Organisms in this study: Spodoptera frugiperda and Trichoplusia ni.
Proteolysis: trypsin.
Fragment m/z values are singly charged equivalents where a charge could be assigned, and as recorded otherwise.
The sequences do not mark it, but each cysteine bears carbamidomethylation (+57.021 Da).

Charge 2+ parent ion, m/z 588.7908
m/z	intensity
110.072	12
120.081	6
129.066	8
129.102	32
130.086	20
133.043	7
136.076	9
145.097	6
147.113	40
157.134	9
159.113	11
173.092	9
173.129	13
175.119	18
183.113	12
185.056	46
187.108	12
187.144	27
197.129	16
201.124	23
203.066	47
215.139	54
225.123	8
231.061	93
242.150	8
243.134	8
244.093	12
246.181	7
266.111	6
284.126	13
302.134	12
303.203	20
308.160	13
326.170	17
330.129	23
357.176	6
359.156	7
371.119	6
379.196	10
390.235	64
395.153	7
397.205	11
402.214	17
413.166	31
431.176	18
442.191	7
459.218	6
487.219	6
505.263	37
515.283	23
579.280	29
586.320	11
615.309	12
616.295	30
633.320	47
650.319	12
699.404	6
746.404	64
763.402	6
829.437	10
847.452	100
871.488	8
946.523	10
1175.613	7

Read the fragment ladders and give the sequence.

For the precursor at m/z 588.7908 in charge state 2+, the neutral mass is 1175.567 Da.

y series, read from the C-terminus, starting from water plus a proton (19.018):
y1 147.113: +128.095 = K
y2 246.181: +99.068 = V
y3 303.203: +57.022 = G
y4 390.235: +87.032 = S
y5 505.263: +115.028 = D
y6 633.320: +128.057 = Q
y7 746.404: +113.084 = L/I
y8 847.452: +101.048 = T
y9 946.523: +99.071 = V
How far from the last y ion to MH+? 230.05 = a mass that would fit D + D

For the b series, read from the N-terminus and start from a proton (1.007):
b2 231.061: +230.054 = a mass that would fit D + D
b3 330.129: +99.068 = V
b4 431.176: +101.047 = T

That gives [230.054 Da]VTLQDSGVK; these steps do not settle the rest. Read L as L or I.

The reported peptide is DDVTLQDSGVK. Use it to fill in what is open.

The gap of 230.054 is DD, calculated 230.054.
The whole peptide comes to 1175.567 Da, against 1175.567 measured.

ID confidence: high
Fragment assignments:
129.102 y1-H2O
130.086 y1-NH3
147.113 y1
173.129 internal VT-CO
183.113 internal VT-H2O
187.144 internal TL-CO
197.129 internal TL-H2O
201.124 internal VT
203.066 a2
215.139 internal TL
231.061 b2
242.150 internal LQ
244.093 internal QD
246.181 y2
302.134 a3
303.203 y3
308.160 y6-H2O^2+
330.129 b3
357.176 internal LQD
359.156 internal DSGV
390.235 y4
413.166 b4-H2O
431.176 b4
505.263 y5
615.309 y6-H2O
616.295 y6-NH3
633.320 y6
746.404 y7
829.437 y8-H2O
847.452 y8
946.523 y9